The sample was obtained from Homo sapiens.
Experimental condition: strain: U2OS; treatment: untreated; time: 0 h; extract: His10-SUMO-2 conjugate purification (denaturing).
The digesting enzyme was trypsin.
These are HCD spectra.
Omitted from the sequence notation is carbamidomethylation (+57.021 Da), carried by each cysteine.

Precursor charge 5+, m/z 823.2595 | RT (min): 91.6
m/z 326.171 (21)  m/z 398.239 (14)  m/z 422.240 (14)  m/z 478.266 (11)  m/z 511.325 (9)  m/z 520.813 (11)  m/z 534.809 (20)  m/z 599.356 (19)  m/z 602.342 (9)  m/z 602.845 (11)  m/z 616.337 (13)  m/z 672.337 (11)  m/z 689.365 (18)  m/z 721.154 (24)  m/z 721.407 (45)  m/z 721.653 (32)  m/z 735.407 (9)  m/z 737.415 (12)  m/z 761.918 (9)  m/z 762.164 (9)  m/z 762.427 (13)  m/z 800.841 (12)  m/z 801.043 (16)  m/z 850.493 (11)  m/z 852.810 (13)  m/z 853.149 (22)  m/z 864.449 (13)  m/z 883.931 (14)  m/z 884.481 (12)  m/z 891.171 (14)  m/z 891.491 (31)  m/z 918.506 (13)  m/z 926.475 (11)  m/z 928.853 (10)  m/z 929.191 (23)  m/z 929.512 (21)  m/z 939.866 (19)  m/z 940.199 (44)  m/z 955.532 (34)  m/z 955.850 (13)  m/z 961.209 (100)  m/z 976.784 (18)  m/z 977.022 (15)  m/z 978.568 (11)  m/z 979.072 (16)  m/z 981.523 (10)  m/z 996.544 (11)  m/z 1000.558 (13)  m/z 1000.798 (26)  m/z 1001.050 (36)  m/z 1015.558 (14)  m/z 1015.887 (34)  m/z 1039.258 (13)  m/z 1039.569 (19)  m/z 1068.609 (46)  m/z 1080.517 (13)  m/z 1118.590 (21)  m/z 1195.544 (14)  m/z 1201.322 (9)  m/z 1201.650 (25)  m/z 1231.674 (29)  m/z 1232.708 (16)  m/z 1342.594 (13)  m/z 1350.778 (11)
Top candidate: IPTAKPELFAYPLDWSIVDSILM[Oxidation]ERRIRPWINKK, 90%
Modifications: oxidation on M23 | Elemental formula: C192H303N49O49S | Measured neutral mass: 4111.261 Da
Ions assigned: internal PLD at 326.171; internal PTAK at 398.239; b5 at 511.325; b10++ at 534.809; b11++ at 616.337; b13++ at 721.407; b7 at 737.415; b8 at 850.493; y20+++ at 852.810; y20+++ iso1 at 853.149; y21+++ at 891.171; y22+++ at 928.853; y22+++ iso1 at 929.191; y23+++ at 961.209; y15++ at 978.568; y15++ iso1 at 979.072; y24+++ at 1015.558; y24+++ iso1 at 1015.887; b10 at 1068.609; y29+++ at 1201.322; y29+++ iso1 at 1201.650; b11 at 1231.674